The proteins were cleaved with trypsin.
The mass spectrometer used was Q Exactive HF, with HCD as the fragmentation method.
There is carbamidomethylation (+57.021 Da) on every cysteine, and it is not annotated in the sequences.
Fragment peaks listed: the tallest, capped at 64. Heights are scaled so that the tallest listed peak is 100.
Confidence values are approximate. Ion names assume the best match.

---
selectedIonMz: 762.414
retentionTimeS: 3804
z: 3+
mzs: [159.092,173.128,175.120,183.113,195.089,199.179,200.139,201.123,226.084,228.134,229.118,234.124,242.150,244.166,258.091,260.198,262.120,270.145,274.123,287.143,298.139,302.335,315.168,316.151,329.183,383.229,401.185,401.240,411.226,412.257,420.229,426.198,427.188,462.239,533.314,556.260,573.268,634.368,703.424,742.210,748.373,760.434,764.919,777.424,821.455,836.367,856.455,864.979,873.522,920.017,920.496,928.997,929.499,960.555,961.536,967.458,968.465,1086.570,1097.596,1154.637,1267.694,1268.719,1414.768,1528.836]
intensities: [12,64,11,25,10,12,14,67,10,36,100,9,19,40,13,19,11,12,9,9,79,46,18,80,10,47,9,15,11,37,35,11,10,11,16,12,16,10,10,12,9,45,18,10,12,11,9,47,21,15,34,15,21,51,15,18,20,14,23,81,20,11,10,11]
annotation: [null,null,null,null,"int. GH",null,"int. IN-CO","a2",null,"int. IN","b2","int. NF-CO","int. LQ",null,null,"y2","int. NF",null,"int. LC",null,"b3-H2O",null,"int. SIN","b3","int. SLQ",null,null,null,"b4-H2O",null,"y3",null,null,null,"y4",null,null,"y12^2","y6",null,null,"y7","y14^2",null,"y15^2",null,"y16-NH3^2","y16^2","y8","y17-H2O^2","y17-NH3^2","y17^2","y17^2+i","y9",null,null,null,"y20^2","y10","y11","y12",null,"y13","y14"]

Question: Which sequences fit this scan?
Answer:
* LDSLQSINFIGHSLGGLLCLK, 99%